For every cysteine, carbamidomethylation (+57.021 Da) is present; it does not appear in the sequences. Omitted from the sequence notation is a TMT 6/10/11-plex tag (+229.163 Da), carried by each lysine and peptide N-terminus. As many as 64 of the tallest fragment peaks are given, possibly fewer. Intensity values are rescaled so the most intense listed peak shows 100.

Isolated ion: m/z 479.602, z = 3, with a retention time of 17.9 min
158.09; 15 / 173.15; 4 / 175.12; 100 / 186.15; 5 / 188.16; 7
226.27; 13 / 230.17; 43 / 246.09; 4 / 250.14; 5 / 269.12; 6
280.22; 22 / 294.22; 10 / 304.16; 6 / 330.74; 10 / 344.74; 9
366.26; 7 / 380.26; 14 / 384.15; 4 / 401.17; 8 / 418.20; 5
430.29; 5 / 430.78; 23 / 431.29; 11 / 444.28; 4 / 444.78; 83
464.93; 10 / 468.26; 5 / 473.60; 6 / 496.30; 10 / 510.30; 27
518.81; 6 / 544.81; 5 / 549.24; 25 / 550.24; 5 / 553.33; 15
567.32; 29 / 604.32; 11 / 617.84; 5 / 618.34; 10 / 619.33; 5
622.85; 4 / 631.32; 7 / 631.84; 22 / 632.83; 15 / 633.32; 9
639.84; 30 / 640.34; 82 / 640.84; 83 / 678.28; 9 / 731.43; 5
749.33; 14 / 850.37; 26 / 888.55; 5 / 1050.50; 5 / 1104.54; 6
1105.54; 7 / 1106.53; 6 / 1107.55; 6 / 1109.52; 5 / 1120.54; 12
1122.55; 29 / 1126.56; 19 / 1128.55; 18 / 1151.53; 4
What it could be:
1. KTAEMNER | almost certain
Mods: only the fixed ones
Elemental formula: C54[13C]8H107N15[15N]2O19S
Calculated mass: 1435.7859 Da
Intensity explained: 45%
Backbone bonds with an ion: 7 of 7
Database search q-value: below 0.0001
From protein: SWI/SNF-related matrix-associated actin-dependent regulator of chromatin subfamily A member 1 (SMARCA1, P28370)
Residues: 687-694
Annotation:
158.09; 15 (y1-NH3) / 173.15; 4 (none) / 175.12; 100 (y1) / 186.15; 5 (none) / 188.16; 7 (none)
226.27; 13 (none) / 230.17; 43 (tag ion) / 246.09; 4 (int MN) / 250.14; 5 (none) / 269.12; 6 (none)
280.22; 22 (none) / 294.22; 10 (b1^2) / 304.16; 6 (y2) / 330.74; 10 (none) / 344.74; 9 (b2^2)
366.26; 7 (none) / 380.26; 14 (b3^2) / 384.15; 4 (none) / 401.17; 8 (y3-NH3) / 418.20; 5 (y3)
430.29; 5 (none) / 430.78; 23 (none) / 431.29; 11 (none) / 444.28; 4 (none) / 444.78; 83 (b4^2)
464.93; 10 (none) / 468.26; 5 (none) / 473.60; 6 (prec-H2O^3) / 496.30; 10 (none) / 510.30; 27 (b5^2)
518.81; 6 (none) / 544.81; 5 (none) / 549.24; 25 (y4) / 550.24; 5 (none) / 553.33; 15 (none)
567.32; 29 (b6^2) / 604.32; 11 (none) / 617.84; 5 (none) / 618.34; 10 (none) / 619.33; 5 (none)
622.85; 4 (b7-H2O^2) / 631.32; 7 (none) / 631.84; 22 (b7^2) / 632.83; 15 (none) / 633.32; 9 (none)
639.84; 30 (none) / 640.34; 82 (none) / 640.84; 83 (none) / 678.28; 9 (y5) / 731.43; 5 (none)
749.33; 14 (y6) / 850.37; 26 (y7) / 888.55; 5 (b4) / 1050.50; 5 (none) / 1104.54; 6 (none)
1105.54; 7 (none) / 1106.53; 6 (none) / 1107.55; 6 (none) / 1109.52; 5 (none) / 1120.54; 12 (none)
1122.55; 29 (none) / 1126.56; 19 (none) / 1128.55; 18 (none) / 1151.53; 4 (none)

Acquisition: The sample was prepared from Homo sapiens. Conditions of this sample: strain: SaOS-2; material: osteosarcoma cells; tmt mix: MST4 overexpression and empty vector control, three replicates each. Protease used: trypsin. Which instrument and fragmentation? Orbitrap Fusion and HCD.